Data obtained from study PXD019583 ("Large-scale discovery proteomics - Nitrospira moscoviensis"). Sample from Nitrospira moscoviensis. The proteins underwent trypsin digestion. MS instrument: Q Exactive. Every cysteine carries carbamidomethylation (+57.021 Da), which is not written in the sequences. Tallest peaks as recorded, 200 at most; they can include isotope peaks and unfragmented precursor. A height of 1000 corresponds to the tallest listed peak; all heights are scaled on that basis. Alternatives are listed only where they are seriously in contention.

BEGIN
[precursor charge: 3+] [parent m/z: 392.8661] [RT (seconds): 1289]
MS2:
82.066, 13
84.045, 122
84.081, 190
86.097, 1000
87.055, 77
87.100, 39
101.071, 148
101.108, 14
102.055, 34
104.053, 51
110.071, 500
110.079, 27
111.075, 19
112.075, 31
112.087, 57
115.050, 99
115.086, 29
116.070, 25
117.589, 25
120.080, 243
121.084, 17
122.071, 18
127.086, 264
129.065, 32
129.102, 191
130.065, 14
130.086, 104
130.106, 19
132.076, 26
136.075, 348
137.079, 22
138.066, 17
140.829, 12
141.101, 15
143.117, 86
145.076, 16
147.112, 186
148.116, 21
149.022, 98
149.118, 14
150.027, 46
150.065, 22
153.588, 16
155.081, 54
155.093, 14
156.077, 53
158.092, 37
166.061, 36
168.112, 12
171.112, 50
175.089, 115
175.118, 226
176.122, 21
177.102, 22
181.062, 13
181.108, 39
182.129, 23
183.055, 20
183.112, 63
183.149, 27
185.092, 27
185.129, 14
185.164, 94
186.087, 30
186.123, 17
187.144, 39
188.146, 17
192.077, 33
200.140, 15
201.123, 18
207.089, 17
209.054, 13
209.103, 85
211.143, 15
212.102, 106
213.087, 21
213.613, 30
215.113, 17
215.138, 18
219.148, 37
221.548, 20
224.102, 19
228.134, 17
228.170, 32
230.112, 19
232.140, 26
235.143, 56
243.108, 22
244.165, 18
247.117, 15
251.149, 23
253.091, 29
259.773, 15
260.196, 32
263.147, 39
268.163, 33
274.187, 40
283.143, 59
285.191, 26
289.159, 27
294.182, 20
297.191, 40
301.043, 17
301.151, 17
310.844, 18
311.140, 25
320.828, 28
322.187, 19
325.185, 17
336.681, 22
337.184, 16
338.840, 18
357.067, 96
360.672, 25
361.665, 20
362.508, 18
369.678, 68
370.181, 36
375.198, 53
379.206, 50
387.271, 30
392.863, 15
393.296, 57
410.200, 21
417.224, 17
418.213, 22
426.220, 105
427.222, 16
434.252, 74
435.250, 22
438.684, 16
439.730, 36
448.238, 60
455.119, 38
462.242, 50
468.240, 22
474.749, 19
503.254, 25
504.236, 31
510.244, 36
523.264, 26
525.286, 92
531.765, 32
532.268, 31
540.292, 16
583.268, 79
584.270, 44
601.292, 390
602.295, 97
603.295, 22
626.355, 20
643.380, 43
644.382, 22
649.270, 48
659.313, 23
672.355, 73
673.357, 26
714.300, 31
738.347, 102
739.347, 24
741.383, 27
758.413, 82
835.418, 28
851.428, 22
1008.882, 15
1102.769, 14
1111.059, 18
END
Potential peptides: {"GGQVYFVHNR": "99%"}
PTMs: none; Molecular formula: C53H77N17O14; Precursor mass error: -6.0 ppm; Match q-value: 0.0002; Protein's organism: Nitrospira moscoviensis; Measured neutral mass: 1175.576 Da; Stretches of unproven order: none
Ion assignments: 110.071 = imm(H) | 136.075 = imm(Y) | 120.080 = imm(F) | 175.118 = y1 | 101.071 = imm(Q) | 84.045 = imm(Q-NH3) | 426.220 = y3 | 115.050 = b2 | 525.286 = y4 | 87.055 = a2 | 672.355 = y5 | 112.087 = imm(R-NH3) | 263.147 = y4++ | 158.092 = y1-NH3 | 213.613 = y3++ | 835.418 = y6 | 289.159 = y2 | 673.357 = y5 13C | 523.264 = y8-NH3++ | 336.681 = y5++ | 137.079 = imm(Y) 13C | 418.213 = y6++ | 243.108 = b3 | 176.122 = y1 13C | 111.075 = imm(H) 13C | 121.084 = imm(F) 13C | 215.113 = a3 | 427.222 = y3 13C | 337.184 = y5++ 13C
Another precursor seems to contribute: LGGPLHPEAER (3+), giving 171.112 = b2 | 228.134 = b3 | 325.185 = b4 | 375.198 = y3 | 504.236 = y4 | 601.292 = y5 | 738.347 = y6 | 851.428 = y7